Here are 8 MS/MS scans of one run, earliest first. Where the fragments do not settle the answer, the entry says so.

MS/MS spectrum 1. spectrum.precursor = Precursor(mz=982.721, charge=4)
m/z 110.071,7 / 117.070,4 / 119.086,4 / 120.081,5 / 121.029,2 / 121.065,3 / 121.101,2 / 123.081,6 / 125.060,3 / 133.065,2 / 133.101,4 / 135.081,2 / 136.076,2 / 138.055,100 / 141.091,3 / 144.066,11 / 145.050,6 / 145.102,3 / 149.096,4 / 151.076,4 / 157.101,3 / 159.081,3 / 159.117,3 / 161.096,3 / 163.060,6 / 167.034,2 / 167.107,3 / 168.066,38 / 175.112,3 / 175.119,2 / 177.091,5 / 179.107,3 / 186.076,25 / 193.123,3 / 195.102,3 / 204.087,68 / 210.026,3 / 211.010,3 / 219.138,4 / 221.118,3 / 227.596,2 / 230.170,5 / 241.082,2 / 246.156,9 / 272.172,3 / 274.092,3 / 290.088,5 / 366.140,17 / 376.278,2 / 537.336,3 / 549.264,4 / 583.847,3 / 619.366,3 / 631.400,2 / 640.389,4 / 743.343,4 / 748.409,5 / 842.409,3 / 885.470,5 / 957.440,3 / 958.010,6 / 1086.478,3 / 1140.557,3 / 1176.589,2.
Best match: [TMT6plex]-FLEEHPGGEEVLREQAGGDATENFEDVGHSTDAR, very likely
Modifications: a TMT 6/10/11-plex tag on the N-terminus; Chemical formula: C163[13C]4H252N47[15N]O62; Cleavages seen: 11 of 33; Order not fixed by the main ion series: F1-E3, P6-D19, A20-F24, G28-H29, S30-D32
Annotation: 175.12 is y1+ +R, 246.16 is y2+ +A, 549.26 is y5+ +STD, 743.34 is y7+ +GH, 842.41 is y8+ +V, 957.44 is y9+ +D, 1086.48 is y10+ +E, 619.37 is b3+ +[TMT6plex]-FLE, 748.41 is b4+ +E, 885.47 is b5+ +H, 1140.56 is b19++, 110.07 is imm H, 120.08 is imm F, 230.17 is whole tag

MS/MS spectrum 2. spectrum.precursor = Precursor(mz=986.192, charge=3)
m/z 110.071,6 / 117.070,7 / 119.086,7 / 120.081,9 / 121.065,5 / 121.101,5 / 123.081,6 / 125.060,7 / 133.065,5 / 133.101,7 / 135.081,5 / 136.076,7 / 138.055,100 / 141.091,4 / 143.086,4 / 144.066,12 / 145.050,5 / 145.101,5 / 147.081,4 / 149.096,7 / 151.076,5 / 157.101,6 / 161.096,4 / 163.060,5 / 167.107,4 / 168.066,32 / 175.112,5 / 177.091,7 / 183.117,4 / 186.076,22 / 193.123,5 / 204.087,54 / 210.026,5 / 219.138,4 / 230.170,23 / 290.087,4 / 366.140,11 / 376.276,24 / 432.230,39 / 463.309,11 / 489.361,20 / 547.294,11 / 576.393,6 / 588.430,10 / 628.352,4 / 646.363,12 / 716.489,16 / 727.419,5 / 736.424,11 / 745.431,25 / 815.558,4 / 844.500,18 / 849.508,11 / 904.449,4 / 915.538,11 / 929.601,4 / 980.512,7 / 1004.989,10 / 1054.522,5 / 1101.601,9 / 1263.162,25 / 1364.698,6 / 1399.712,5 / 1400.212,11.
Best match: [TMT6plex]-SDPVVSYRETVSEESNVLC[Carbamidomethyl]LSK[TMT6plex], very likely
Modifications: a TMT 6/10/11-plex tag on the N-terminus, carbamidomethylation on C19 and a TMT 6/10/11-plex tag on K22; Chemical formula: C121[13C]8H212N30[15N]2O44S; Cleavages seen: 10 of 21; Order not fixed by the main ion series: S1-D2, P3-V4, S6-E14, S15-N16
Annotation: 376.28 is y1+ +K[TMT6plex], 463.31 is y2+ +S, 576.39 is y3+ +L, 736.42 is y4+ +C[Carbamidomethyl], 849.51 is y5+ +L, 1263.16 is y20++, 432.23 is b2+ +[TMT6plex]-SD, 628.35 is b4+ +PV, 727.42 is b5+ +V, 904.45 is b14++, 1004.99 is b16++ +SN, 1054.52 is b17++ +V, 980.51 is parent-NH3+++, 136.08 is imm Y, 230.17 is whole tag

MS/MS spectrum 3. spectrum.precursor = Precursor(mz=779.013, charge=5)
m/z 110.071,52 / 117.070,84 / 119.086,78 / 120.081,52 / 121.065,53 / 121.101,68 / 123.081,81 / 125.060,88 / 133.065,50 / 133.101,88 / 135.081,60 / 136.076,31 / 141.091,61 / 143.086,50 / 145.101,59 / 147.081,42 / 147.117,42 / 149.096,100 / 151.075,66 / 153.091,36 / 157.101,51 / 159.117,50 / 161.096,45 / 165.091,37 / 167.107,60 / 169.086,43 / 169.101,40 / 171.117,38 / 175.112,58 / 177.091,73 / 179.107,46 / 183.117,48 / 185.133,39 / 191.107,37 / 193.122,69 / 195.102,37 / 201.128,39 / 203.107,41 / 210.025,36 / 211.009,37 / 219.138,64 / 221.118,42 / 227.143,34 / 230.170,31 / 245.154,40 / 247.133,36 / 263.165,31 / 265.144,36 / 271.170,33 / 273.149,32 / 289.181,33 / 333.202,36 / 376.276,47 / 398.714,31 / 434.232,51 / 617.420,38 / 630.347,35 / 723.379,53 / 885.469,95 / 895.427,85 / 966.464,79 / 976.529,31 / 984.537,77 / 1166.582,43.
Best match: [TMT6plex]-LGQHVPTLHPTSEELTIAGMTFTTFDLGGHVQAR, toss-up
Annotation: 333.20 is b4++, 976.53 is b16-H2O++, 110.07 is imm H, 120.08 is imm F, 230.17 is whole tag

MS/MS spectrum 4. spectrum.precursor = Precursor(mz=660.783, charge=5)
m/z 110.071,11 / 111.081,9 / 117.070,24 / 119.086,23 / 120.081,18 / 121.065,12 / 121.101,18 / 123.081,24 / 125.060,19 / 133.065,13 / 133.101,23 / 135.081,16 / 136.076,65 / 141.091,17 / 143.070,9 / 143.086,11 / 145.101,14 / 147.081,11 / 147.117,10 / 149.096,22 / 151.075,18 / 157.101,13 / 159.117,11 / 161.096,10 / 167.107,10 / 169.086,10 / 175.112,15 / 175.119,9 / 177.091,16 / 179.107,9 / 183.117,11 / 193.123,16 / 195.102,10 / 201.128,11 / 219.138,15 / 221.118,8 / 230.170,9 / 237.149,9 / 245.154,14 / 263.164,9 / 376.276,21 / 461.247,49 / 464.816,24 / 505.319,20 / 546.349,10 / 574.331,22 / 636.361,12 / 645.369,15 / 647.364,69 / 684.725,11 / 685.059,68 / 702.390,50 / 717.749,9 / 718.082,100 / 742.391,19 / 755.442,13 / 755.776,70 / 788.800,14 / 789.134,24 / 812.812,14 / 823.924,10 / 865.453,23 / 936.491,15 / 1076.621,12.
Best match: [TMT6plex]-K[TMT6plex]LLDYC[Carbamidomethyl]ESK[TMT6plex]DIVLVAYGALGTQR, near certain
Modifications: a TMT 6/10/11-plex tag on the N-terminus, a TMT 6/10/11-plex tag on K1, carbamidomethylation on C6 and a TMT 6/10/11-plex tag on K9; Chemical formula: C140[13C]12H250N33[15N]3O42S; Cleavages seen: 13 of 22; Order not fixed by the main ion series: K1-D4, C6-D10, G20-Q22
Annotation: 175.12 is y1+ +R, 461.25 is y4+ +GTQ, 574.33 is y5+ +L, 645.37 is y6+ +A, 702.39 is y7+ +G, 865.45 is y8+ +Y, 936.49 is y9+ +A, 464.82 is b4++, 546.35 is b5++ +Y, 647.36 is b10+++, 685.06 is b11+++ +I, 1076.62 is b12++ +V, 718.08 is b12+++, 755.78 is b13+++ +L, 788.80 is b14+++ +V, 136.08 is imm Y, 230.17 is whole tag, 789.13 is b14+++ isotope

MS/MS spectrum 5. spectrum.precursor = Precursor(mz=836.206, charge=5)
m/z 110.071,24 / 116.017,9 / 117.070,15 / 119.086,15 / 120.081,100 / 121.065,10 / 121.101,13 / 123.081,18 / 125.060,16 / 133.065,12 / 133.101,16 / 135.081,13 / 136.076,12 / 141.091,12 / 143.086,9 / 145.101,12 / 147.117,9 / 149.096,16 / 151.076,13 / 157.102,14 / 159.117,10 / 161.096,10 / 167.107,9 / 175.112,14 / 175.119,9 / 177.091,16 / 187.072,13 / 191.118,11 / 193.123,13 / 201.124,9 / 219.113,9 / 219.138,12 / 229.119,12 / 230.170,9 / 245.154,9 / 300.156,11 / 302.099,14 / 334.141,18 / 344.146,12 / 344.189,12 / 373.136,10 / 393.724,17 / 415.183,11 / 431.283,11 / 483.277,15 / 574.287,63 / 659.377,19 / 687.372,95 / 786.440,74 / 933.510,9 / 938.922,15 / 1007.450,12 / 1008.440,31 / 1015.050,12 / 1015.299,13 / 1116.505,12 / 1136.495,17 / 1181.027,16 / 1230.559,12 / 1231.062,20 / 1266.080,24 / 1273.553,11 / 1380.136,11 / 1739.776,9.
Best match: [TMT6plex]-SPC[Carbamidomethyl]IVFADADLDIAVEFAHHGVFYHQGQC[Carbamidomethyl]C[Carbamidomethyl]VAASR, very likely
Modifications: a TMT 6/10/11-plex tag on the N-terminus, carbamidomethylation on C3, carbamidomethylation on C29 and carbamidomethylation on C30; Chemical formula: C181[13C]4H275N50[15N]O54S3; Cleavages seen: 16 of 34; Order not fixed by the main ion series: S1-C3, A7-L11, D12-I13, F17-A18, G21-Y24, G27-S34
Annotation: 175.12 is y1+ +R, 1008.44 is y9+, 1136.50 is y10+ +Q, 1273.55 is y11+ +H, 1739.78 is y15+, 938.92 is y16++ +H, 1007.45 is y17++ +H, 1116.51 is y19++ +FA, 1181.03 is y20++ +E, 1230.56 is y21++ +V, 1266.08 is y22++ +A, 1380.14 is y24++ +DI, 574.29 is b3+ +[TMT6plex]-SPC[Carbamidomethyl], 687.37 is b4+ +I, 786.44 is b5+ +V, 933.51 is b6+ +F, 659.38 is a4+, 187.07 is internal AD, 191.12 is internal FA-CO, 201.12 is internal DL-CO, 219.11 is internal FA, 229.12 is internal DL, 300.16 is internal ADL, 302.10 is internal DAD, 334.14 is internal FAD, 344.15 is internal DLD, 373.14 is internal ADAD, 415.18 is internal DADL, 110.07 is imm H, 120.08 is imm F, 136.08 is imm Y, 230.17 is whole tag, 1231.06 is y21++ isotope

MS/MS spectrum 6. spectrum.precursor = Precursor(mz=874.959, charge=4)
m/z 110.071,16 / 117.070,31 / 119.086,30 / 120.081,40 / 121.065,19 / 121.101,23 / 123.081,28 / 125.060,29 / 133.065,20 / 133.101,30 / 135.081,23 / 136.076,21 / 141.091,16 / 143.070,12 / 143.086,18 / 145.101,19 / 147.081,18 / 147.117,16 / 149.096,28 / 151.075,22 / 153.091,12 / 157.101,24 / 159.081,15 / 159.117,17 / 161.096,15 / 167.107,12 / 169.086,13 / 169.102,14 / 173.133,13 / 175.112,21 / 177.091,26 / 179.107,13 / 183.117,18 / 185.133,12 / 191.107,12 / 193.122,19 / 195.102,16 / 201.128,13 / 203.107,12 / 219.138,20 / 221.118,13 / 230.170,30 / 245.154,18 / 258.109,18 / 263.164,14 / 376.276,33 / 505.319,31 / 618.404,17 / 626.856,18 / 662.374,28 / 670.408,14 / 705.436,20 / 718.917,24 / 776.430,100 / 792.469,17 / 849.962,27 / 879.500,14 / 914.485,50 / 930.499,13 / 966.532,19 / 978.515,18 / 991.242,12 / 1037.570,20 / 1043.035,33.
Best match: [TMT6plex]-EK[TMT6plex]LC[Carbamidomethyl]YVALDFENEM[Oxidation]ATAASSSSLEK[TMT6plex], very likely
Modifications: a TMT 6/10/11-plex tag on the N-terminus, a TMT 6/10/11-plex tag on K2, carbamidomethylation on C4, oxidation on M14 and a TMT 6/10/11-plex tag on K25; Chemical formula: C143[13C]12H249N32[15N]3O51S2; Cleavages seen: 8 of 24; Order not fixed by the main ion series: E1-A17
Annotation: 376.28 is y1+ +K[TMT6plex], 505.32 is y2+ +E, 618.40 is y3+ +L, 705.44 is y4+ +S, 792.47 is y5+ +S, 879.50 is y6+ +S, 966.53 is y7+ +S, 1037.57 is y8+ +A, 120.08 is imm F, 136.08 is imm Y, 230.17 is whole tag

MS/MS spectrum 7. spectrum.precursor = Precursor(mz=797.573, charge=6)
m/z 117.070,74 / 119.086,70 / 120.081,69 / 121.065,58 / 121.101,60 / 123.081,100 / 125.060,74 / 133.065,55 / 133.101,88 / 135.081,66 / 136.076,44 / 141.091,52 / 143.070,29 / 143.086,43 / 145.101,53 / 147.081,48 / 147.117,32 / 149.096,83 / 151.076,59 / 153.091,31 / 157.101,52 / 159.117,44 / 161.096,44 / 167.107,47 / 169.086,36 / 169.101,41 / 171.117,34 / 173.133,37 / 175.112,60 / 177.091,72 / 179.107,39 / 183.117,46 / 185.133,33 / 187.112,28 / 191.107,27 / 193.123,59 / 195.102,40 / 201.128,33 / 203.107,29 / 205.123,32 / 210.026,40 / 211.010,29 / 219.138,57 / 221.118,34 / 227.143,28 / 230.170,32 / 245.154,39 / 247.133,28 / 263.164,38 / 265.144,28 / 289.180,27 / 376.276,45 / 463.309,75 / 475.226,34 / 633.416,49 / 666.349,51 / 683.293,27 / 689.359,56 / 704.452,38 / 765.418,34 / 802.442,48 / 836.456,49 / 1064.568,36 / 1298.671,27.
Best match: [TMT6plex]-LC[Carbamidomethyl]YVALDFEQEMATAASSSSLEK[TMT6plex]SYELPDGQVITIGNER, toss-up
Annotation: 475.23 is y4+, 689.36 is y6+ +TI, 802.44 is y7+ +I, 1298.67 is y12+, 666.35 is b3+ +[TMT6plex]-LC[Carbamidomethyl]Y, 765.42 is b4+ +V, 836.46 is b5+ +A, 1064.57 is b7+ +LD, 120.08 is imm F, 136.08 is imm Y, 230.17 is whole tag

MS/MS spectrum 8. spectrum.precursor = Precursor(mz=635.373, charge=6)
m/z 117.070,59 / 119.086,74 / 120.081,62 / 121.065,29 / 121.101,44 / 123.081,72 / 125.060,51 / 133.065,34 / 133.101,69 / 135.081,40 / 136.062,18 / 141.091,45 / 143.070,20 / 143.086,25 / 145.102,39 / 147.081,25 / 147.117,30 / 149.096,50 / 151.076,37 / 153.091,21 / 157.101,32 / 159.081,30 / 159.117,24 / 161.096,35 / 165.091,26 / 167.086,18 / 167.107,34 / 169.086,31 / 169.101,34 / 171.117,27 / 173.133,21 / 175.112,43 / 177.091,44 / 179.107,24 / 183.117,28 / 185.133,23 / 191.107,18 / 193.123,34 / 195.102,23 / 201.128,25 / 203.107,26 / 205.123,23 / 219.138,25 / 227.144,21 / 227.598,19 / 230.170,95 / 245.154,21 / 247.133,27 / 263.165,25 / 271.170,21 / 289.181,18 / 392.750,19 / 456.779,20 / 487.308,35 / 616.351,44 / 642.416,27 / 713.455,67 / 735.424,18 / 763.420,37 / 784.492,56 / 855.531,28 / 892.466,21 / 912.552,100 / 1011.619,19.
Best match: [TMT6plex]-WLLAAAGVEFEEK[TMT6plex]FIQSPEDLEK[TMT6plex]LK[TMT6plex], very likely
Modifications: a TMT 6/10/11-plex tag on the N-terminus, a TMT 6/10/11-plex tag on K13, a TMT 6/10/11-plex tag on K23 and a TMT 6/10/11-plex tag on K25; Chemical formula: C167[13C]16H288N34[15N]4O48; Cleavages seen: 6 of 24; Order not fixed by the main ion series: W1-L3, E9-K25
Annotation: 642.42 is b3+ +[TMT6plex]-WLL, 713.46 is b4+ +A, 784.49 is b5+ +A, 855.53 is b6+ +A, 912.55 is b7+ +G, 1011.62 is b8+ +V, 120.08 is imm F, 230.17 is whole tag

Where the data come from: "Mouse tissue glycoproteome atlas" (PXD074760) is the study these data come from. Organism(s): Mus musculus. Recorded for this sample: strain: C57BL/6N; material: small intestine; extract: glycopeptide enriched (ZIC-HILIC); sex: 5 male and 5 female mice plus pooled reference in one TMT set. Proteins were cut into peptides with trypsin. The spectra come from Orbitrap Exploris 240, and fragmentation was by HCD.